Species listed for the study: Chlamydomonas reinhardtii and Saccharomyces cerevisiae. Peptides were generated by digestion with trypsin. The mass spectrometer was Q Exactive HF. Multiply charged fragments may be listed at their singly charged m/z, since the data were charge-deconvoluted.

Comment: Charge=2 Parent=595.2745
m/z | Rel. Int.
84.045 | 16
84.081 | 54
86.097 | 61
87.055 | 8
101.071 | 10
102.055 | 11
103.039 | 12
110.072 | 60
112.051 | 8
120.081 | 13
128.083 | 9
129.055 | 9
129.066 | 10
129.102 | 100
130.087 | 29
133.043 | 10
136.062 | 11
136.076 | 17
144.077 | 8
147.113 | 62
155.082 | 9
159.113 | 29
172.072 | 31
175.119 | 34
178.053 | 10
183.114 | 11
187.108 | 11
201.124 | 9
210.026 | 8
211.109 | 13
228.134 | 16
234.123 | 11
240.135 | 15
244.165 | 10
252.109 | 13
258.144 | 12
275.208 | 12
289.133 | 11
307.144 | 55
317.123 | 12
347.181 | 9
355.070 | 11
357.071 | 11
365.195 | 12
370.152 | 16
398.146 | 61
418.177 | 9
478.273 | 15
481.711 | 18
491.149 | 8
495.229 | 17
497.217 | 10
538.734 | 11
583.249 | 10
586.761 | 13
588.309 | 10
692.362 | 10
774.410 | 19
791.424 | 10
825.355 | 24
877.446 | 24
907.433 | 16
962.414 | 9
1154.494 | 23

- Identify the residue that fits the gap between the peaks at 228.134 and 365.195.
  With a residue mass of 137.059, histidine (H) matches the gap of 137.061.

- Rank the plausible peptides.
  LNHNQFEC[+57.0215]K 0.99

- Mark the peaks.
  - 147.113: y1
- 307.144: y2
- 583.249: y4
- 825.355: y6
- 962.414: y7
- 481.711: y7^2+
- 538.734: y8^2+
- 228.134: b2
- 365.195: b3
- 129.102: y1-H2O
- 130.087: y1-NH3
- 289.133: y2-H2O
- 418.177: y3-H2O
- 211.109: b2-NH3
- 347.181: b3-H2O
- 586.761: precursor-NH3^2+
- 84.045: E-H2O immonium
- 84.081: K-NH3 immonium
- 86.097: L/I immonium
- 87.055: N immonium
- 101.071: Q immonium
- 102.055: E immonium
- 110.072: H immonium
- 120.081: F immonium
- 133.043: C(cam) immonium